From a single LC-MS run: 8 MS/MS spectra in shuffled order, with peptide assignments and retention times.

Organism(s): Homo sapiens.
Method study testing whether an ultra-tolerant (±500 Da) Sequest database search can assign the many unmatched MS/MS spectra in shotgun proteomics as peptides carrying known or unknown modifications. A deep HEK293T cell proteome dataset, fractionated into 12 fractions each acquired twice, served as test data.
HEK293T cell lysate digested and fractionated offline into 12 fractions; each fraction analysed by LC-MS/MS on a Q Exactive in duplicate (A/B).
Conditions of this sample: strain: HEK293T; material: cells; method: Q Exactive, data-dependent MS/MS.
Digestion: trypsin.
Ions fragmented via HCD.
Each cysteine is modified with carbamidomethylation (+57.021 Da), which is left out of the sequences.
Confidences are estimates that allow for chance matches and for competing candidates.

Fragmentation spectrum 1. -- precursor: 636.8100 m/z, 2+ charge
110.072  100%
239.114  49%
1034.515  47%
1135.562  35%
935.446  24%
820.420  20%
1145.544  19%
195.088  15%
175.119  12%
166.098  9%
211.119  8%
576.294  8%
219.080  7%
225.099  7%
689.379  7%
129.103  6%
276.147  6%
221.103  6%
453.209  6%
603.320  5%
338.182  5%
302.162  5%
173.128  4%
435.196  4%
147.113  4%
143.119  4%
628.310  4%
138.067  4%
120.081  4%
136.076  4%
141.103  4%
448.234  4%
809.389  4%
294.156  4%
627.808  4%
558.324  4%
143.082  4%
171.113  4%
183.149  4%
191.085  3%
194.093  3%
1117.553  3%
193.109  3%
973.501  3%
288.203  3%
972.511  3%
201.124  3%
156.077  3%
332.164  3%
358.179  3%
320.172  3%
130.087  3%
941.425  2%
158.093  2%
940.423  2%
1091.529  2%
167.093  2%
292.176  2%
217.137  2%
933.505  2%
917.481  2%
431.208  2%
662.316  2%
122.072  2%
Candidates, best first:
#1 HTVDMLQCLR (prob. 90%)
Ions assigned:
110.07: immonium H
239.11: b2
1034.52: y8
1135.56: y9
935.45: y7
820.42: y6
175.12: y1
211.12: a2
576.29: y4
689.38: y5
221.10: b2-H2O
453.21: b4
338.18: b3
173.13: int. TV-CO
435.20: b4-H2O
628.31: prec-H2O++ isotope
448.23: y3
627.81: prec-H2O++
1117.55: y9-H2O
288.20: y2
201.12: int. TV
320.17: b3-H2O
158.09: y1-NH3
431.21: y3-NH3
tR = 113.1 min

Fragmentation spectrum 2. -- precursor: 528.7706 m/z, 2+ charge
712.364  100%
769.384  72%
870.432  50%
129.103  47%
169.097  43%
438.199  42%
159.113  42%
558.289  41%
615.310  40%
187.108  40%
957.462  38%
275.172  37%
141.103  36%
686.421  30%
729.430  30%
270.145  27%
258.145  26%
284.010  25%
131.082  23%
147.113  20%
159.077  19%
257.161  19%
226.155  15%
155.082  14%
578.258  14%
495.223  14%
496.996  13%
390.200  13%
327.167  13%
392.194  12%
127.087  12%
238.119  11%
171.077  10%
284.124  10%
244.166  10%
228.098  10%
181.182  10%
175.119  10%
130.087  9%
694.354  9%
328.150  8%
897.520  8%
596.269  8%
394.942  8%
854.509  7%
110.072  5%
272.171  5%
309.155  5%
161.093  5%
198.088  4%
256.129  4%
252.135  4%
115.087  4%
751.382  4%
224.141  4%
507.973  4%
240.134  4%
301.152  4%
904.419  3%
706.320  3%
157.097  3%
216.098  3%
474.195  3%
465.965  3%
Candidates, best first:
#1 VSTGPGPADQK (prob. 99%)
Ions assigned:
712.36: y7
769.38: y8
870.43: y9
129.10: y1-H2O
169.10: b2-H2O
438.20: int. PGPAD
159.11: a2
558.29: y5
615.31: y6
187.11: b2
957.46: y10
275.17: y2
270.15: b3-H2O
258.15: y2-NH3
131.08: int. TG-CO
147.11: y1
159.08: int. TG
257.16: y2-H2O
155.08: int. GP
390.20: y3
327.17: b4-H2O
127.09: int. GP-CO
238.12: int. TGP-H2O
284.12: int. PAD
130.09: y1-NH3
694.35: y7-H2O
309.16: int. GPGP
256.13: int. TGP
252.14: int. PGP
751.38: y8-H2O
tR = 30.0 min

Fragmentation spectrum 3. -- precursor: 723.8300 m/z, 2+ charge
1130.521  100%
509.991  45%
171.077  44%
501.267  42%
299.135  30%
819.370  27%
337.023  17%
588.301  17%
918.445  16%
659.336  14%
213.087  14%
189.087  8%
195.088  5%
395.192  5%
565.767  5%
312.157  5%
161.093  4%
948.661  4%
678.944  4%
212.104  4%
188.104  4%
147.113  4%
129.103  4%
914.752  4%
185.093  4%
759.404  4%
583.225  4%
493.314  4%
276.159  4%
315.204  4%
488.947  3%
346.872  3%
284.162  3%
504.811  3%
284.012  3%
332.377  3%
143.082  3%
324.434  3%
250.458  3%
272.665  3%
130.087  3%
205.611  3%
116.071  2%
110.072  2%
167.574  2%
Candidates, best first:
#1 STQPDVCASPQEK (prob. 99%)
Ions assigned:
1130.52: y10
171.08: b2-H2O
501.27: y4
299.14: b3-H2O
819.37: y7
588.30: y5
918.45: y8
659.34: y6
213.09: int. PD
189.09: b2
565.77: y10++
312.16: int. PDV
161.09: a2
147.11: y1
129.10: y1-H2O
185.09: int. SP
276.16: y2
130.09: y1-NH3
tR = 38.8 min

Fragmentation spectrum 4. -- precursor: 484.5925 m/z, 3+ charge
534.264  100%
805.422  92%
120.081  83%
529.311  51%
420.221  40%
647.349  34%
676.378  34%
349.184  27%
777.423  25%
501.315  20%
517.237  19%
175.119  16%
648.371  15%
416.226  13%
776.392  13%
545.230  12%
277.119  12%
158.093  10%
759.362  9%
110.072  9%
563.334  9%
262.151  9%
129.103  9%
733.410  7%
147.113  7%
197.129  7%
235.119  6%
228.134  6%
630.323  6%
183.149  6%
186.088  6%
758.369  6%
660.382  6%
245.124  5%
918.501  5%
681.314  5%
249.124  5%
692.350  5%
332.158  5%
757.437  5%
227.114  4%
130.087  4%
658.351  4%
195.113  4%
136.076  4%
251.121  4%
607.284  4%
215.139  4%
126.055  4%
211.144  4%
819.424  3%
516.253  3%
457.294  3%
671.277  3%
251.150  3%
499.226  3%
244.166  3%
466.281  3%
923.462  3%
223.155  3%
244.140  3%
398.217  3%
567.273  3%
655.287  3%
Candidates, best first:
#1 SRATIFEINASSR (prob. 99%)
Ions assigned:
534.26: y5
805.42: b7
120.08: immonium F
529.31: b5
420.22: y4
647.35: y6
676.38: b6
349.18: y3
777.42: a7
501.32: a5
517.24: y5-NH3
175.12: y1
416.23: b4
776.39: y7
277.12: int. FE
158.09: b3++
759.36: y7-NH3
262.15: y2
197.13: int. TI-H2O
228.13: int. IN
630.32: y6-NH3
186.09: int. NA
245.12: y2-NH3
918.50: b8
249.12: int. FE-CO
332.16: y3-NH3
227.11: b2-NH3
215.14: int. TI
516.25: y5-H2O
923.46: y8
244.14: b2
398.22: b4-H2O
tR = 106.5 min

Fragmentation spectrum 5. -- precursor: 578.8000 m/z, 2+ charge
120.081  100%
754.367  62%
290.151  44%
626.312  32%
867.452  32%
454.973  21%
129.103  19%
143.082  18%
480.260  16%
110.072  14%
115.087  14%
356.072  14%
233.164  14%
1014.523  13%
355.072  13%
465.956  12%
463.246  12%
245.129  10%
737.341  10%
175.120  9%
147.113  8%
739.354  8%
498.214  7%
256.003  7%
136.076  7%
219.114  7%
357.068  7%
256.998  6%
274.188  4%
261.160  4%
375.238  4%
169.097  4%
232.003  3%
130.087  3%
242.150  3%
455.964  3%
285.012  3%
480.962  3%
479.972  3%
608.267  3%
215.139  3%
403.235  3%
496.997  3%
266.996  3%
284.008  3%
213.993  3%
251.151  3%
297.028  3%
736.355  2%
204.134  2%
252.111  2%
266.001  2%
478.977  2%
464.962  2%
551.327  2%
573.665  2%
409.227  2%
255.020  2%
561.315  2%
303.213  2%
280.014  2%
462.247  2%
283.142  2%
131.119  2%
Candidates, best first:
#1 AAFLQYCRK (prob. 99%)
Ions assigned:
120.08: immonium F
754.37: y5
290.15: b3
626.31: y4
867.45: y6
129.10: y1-H2O
143.08: b2
115.09: a2
233.16: int. FL-CO
1014.52: y7
463.25: y3
737.34: y5-NH3
147.11: y1
136.08: immonium Y
219.11: int. AF
261.16: int. FL
375.24: a4
130.09: y1-NH3
242.15: int. LQ
403.24: b4
303.21: y2
tR = 76.9 min

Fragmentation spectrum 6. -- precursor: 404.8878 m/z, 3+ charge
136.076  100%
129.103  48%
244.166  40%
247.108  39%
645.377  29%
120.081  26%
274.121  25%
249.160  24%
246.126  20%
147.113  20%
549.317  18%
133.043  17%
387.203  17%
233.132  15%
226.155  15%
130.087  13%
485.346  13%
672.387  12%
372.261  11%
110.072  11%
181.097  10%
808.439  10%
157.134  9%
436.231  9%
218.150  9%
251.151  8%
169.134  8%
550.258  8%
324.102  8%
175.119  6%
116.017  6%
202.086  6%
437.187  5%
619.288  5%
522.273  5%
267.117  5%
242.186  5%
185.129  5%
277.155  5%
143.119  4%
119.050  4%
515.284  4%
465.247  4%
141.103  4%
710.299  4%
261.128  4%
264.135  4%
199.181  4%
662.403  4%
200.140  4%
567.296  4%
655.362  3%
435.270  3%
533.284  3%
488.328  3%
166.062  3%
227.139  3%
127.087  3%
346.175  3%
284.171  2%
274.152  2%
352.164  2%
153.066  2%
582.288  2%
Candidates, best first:
#1 QYLYCLKPK (prob. 99%)
Ions assigned:
136.08: immonium Y
129.10: y1-H2O
244.17: y2
645.38: y5
274.12: b2-H2O
249.16: int. YL-CO
147.11: y1
133.04: immonium C(cam)
387.20: b3-H2O
226.16: y2-H2O
130.09: y1-NH3
485.35: y4
372.26: y3
808.44: y6
324.10: int. YC
437.19: int. LYC
242.19: int. LK
277.16: int. YL
710.30: b5-H2O
264.14: a2
227.14: y2-NH3
tR = 91.8 min

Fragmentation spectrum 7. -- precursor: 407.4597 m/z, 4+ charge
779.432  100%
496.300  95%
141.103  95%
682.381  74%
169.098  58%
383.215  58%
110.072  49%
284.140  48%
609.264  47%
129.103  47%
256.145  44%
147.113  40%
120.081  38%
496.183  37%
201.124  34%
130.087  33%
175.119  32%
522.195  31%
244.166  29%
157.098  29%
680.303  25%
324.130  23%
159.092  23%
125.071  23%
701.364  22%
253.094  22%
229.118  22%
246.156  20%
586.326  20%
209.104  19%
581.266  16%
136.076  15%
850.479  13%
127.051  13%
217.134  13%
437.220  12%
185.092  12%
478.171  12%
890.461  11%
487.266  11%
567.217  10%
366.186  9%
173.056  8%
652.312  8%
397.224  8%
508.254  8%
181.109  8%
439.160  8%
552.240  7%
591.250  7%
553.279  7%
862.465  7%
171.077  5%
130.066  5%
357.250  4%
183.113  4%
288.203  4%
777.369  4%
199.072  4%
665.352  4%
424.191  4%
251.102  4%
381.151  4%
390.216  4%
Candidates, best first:
#1 GDAHDLAPAPWLHAR (prob. 99%)
Ions assigned:
779.43: y6
496.30: y4
141.10: int. AP-CO
682.38: y5
169.10: int. AP
383.22: y3
110.07: immonium H
284.14: int. PW
609.26: b6
256.15: int. PW-CO
496.18: b5
201.12: int. DL-CO
175.12: y1
680.30: b7
324.13: int. DAH
159.09: immonium W
253.09: int. HD
229.12: int. DL
246.16: y2
209.10: int. AH
581.27: a6
850.48: y7
478.17: b5-H2O
366.19: y3-NH3
173.06: b2
397.22: int. PWL
181.11: int. AH-CO
439.16: int. DAHD
591.25: b6-H2O
665.35: y5-NH3
381.15: b4
390.22: y6++
tR = 122.9 min

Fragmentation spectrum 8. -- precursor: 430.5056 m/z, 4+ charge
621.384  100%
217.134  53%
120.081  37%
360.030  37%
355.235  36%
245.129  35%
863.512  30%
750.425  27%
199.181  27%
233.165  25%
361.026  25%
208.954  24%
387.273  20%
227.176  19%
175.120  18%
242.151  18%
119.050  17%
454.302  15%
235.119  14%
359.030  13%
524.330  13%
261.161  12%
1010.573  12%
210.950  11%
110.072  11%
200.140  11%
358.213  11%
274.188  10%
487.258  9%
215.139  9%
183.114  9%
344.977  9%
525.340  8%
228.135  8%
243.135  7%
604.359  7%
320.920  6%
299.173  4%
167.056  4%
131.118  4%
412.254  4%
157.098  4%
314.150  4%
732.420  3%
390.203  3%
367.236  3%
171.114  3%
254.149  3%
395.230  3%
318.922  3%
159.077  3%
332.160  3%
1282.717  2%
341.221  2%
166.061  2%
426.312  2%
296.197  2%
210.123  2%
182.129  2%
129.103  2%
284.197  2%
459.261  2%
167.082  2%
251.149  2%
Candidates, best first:
#1 LLQVASPFLEPHLVR (prob. 99%)
Ions assigned:
621.38: y5
217.13: int. PF-CO
120.08: immonium F
355.24: b3
245.13: int. PF
863.51: y7
750.43: y6
199.18: a2
233.17: int. FL-CO
387.27: y3
227.18: b2
175.12: y1
242.15: int. LQ
454.30: b4
235.12: int. PH
524.33: y4
261.16: int. FL
1010.57: y8
110.07: immonium H
200.14: int. QV-CO
358.21: int. PFL
274.19: y2
487.26: int. PFLE
215.14: int. LE-CO
525.34: b5
228.14: int. QV
243.14: int. LE
604.36: y5-NH3
299.17: int. QVA
412.25: int. LQVA
314.15: int. SPF-H2O
732.42: y6-H2O
390.20: int. FLE
171.11: int. VA
159.08: int. AS
332.16: int. SPF
341.22: int. LQV
426.31: a4
251.15: int. HL
tR = 199.2 min